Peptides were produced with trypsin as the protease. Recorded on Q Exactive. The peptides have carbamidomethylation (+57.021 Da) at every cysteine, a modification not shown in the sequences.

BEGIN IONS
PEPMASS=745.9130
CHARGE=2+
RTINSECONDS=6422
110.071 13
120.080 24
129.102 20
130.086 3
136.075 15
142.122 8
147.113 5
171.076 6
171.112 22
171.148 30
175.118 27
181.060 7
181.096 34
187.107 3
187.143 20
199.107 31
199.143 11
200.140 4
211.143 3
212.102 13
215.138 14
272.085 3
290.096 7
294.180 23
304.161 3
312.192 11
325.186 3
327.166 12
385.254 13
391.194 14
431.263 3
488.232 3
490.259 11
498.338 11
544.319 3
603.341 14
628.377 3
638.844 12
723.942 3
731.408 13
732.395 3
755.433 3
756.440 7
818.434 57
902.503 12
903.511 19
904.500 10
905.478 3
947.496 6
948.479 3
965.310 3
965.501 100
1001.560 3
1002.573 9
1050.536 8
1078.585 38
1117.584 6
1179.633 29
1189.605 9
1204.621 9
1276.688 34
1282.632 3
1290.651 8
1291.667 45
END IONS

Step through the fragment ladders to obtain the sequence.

The uncharged mass of the precursor at m/z 745.9130 (2+) is 1489.811 Da.

y fragments, read from the C-terminus, starting with one water and one proton (19.018):
y1 175.118: +156.100 = R
y2 304.161: +129.043 = E
y3 391.194: +87.033 = S
y4 490.259: +99.065 = V
y5 603.341: +113.082 = L/I
y6 731.408: +128.067 = Q
y7 818.434: +87.026 = S
y8 965.501: +147.067 = F
y9 1078.585: +113.084 = L/I
y10 1179.633: +101.048 = T
y11 1276.688: +97.055 = P
What remains between the final y ion and the whole peptide (MH+)? 214.13 = tentatively L/I + T, order unknown

b series | from N-terminus | start H+ (1.007):
b2 215.138: +214.131 = tentatively L/I + T, order unknown
b3 312.192: +97.054 = P
b? 1001.560: +689.368 = a gap, not read here

The steps fix [214.131]PTLFSQLVSER, where a mass stands for residues that they leave open. L = Leu or Ile.

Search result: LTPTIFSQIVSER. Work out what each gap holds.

- LT: calculated 214.132, observed 214.131
The whole peptide comes to 1489.814 Da, against 1489.811 measured.

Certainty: 0.99
Ion assignments: 120.08 (F immonium), 171.11 (int. TP-CO), 175.12 (y1), 181.10 (int. TP-H2O), 187.11 (int. VS), 187.14 (a2), 199.11 (int. TP), 215.14 (b2), 294.18 (b3-H2O), 304.16 (y2), 312.19 (b3), 391.19 (y3), 490.26 (y4), 603.34 (y5), 638.84 (y11++), 731.41 (y6), 818.43 (y7), 947.50 (y8-H2O), 948.48 (y8-NH3), 965.50 (y8), 1001.56 (b9), 1078.59 (y9), 1179.63 (y10), 1276.69 (y11)